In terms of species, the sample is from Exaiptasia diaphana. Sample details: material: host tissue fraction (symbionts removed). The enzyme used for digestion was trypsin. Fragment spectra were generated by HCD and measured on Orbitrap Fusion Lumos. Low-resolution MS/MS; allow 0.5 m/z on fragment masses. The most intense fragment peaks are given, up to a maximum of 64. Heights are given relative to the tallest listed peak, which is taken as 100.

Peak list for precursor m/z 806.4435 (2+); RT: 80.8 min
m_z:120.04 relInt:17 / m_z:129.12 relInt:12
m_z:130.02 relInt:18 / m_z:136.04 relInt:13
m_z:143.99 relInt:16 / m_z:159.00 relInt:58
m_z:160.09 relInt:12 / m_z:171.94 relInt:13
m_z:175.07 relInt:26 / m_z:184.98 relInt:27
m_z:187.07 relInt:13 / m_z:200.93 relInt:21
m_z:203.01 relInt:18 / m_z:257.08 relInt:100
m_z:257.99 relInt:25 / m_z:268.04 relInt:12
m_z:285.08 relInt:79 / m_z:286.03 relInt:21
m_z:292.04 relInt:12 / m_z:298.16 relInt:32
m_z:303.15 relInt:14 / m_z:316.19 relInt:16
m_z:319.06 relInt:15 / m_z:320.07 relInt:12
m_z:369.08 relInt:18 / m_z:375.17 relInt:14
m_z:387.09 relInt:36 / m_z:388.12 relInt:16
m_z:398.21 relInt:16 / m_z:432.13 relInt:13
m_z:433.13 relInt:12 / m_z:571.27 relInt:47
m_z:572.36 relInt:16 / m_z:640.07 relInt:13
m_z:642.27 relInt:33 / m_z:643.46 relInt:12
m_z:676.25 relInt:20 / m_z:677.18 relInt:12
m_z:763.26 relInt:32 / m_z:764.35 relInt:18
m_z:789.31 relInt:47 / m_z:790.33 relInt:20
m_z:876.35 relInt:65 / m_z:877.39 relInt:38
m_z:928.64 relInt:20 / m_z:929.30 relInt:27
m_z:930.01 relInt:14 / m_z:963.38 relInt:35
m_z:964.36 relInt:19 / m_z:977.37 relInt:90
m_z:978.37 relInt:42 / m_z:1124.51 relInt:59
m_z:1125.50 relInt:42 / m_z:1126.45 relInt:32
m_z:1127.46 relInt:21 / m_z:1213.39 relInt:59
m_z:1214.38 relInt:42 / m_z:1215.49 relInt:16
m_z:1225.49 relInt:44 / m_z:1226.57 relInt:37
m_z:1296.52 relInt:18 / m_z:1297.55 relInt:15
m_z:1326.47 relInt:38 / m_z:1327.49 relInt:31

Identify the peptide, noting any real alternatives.
TTLATFTSFAPVSIR - 99%

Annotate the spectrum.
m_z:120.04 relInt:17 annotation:immonium F / m_z:129.12 relInt:12 annotation:unassigned
m_z:130.02 relInt:18 annotation:unassigned / m_z:136.04 relInt:13 annotation:unassigned
m_z:143.99 relInt:16 annotation:unassigned / m_z:159.00 relInt:58 annotation:unassigned
m_z:160.09 relInt:12 annotation:unassigned / m_z:171.94 relInt:13 annotation:unassigned
m_z:175.07 relInt:26 annotation:y1 or a2 / m_z:184.98 relInt:27 annotation:b2-H2O
m_z:187.07 relInt:13 annotation:unassigned / m_z:200.93 relInt:21 annotation:unassigned
m_z:203.01 relInt:18 annotation:b2 / m_z:257.08 relInt:100 annotation:unassigned
m_z:257.99 relInt:25 annotation:unassigned / m_z:268.04 relInt:12 annotation:unassigned
m_z:285.08 relInt:79 annotation:unassigned / m_z:286.03 relInt:21 annotation:unassigned
m_z:292.04 relInt:12 annotation:unassigned / m_z:298.16 relInt:32 annotation:unassigned
m_z:303.15 relInt:14 annotation:unassigned / m_z:316.19 relInt:16 annotation:b3
m_z:319.06 relInt:15 annotation:unassigned / m_z:320.07 relInt:12 annotation:unassigned
m_z:369.08 relInt:18 annotation:b4-H2O / m_z:375.17 relInt:14 annotation:y3
m_z:387.09 relInt:36 annotation:b4 / m_z:388.12 relInt:16 annotation:unassigned
m_z:398.21 relInt:16 annotation:unassigned / m_z:432.13 relInt:13 annotation:unassigned
m_z:433.13 relInt:12 annotation:unassigned / m_z:571.27 relInt:47 annotation:y5
m_z:572.36 relInt:16 annotation:y5 13C / m_z:640.07 relInt:13 annotation:unassigned
m_z:642.27 relInt:33 annotation:y6 / m_z:643.46 relInt:12 annotation:y6 13C
m_z:676.25 relInt:20 annotation:unassigned / m_z:677.18 relInt:12 annotation:unassigned
m_z:763.26 relInt:32 annotation:unassigned / m_z:764.35 relInt:18 annotation:unassigned
m_z:789.31 relInt:47 annotation:y7 / m_z:790.33 relInt:20 annotation:y7 13C
m_z:876.35 relInt:65 annotation:y8 / m_z:877.39 relInt:38 annotation:y8 13C
m_z:928.64 relInt:20 annotation:unassigned / m_z:929.30 relInt:27 annotation:unassigned
m_z:930.01 relInt:14 annotation:unassigned / m_z:963.38 relInt:35 annotation:unassigned
m_z:964.36 relInt:19 annotation:unassigned / m_z:977.37 relInt:90 annotation:y9
m_z:978.37 relInt:42 annotation:y9 13C / m_z:1124.51 relInt:59 annotation:y10
m_z:1125.50 relInt:42 annotation:y10 13C / m_z:1126.45 relInt:32 annotation:unassigned
m_z:1127.46 relInt:21 annotation:unassigned / m_z:1213.39 relInt:59 annotation:unassigned
m_z:1214.38 relInt:42 annotation:unassigned / m_z:1215.49 relInt:16 annotation:unassigned
m_z:1225.49 relInt:44 annotation:y11 / m_z:1226.57 relInt:37 annotation:y11 13C
m_z:1296.52 relInt:18 annotation:y12 / m_z:1297.55 relInt:15 annotation:y12 13C
m_z:1326.47 relInt:38 annotation:unassigned / m_z:1327.49 relInt:31 annotation:unassigned

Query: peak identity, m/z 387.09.
m/z 387.09 represents b4, namely the first 4 residues (TTLA), charge 1+.

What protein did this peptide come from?
RRM domain-containing protein (A0A913YY17), residues 133 to 147.